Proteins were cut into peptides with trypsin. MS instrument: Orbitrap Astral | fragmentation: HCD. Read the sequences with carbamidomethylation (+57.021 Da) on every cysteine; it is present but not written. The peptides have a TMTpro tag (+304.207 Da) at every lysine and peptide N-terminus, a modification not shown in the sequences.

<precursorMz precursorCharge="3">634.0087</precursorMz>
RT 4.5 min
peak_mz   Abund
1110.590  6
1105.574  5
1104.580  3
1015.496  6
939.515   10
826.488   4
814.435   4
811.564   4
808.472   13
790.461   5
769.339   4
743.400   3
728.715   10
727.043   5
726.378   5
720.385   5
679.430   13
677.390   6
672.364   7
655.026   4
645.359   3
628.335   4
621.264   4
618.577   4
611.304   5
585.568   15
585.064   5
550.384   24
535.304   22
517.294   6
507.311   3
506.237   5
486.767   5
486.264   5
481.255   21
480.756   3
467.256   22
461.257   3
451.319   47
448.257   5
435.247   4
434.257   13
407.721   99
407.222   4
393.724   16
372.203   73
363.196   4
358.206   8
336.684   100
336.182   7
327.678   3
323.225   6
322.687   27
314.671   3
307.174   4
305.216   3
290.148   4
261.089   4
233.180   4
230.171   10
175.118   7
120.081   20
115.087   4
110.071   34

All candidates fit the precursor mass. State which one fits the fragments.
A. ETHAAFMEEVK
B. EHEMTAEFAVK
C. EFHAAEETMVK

A
The counts of b and y ions that match are 15 for A, 4 for B and 3 for C.

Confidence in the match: 99%
Ions assigned:
110.07 imm. H
120.08 imm. F
261.09 int(ME)
290.15 int(AAF)
305.22 tag ion
327.68 b3-H2O^2
336.68 b3^2
363.20 b4-H2O^2
372.20 b4^2
407.72 b5^2
434.26 b1
451.32 y1
461.26 y5-H2O^2
481.26 b6^2
507.31 a2
517.29 b2-H2O
535.30 b2
550.38 y2
611.30 b8^2
628.34 p-NH3^3
672.36 b3
679.43 y3
743.40 b4
790.46 y4-H2O
808.47 y4
814.44 b5
939.52 y5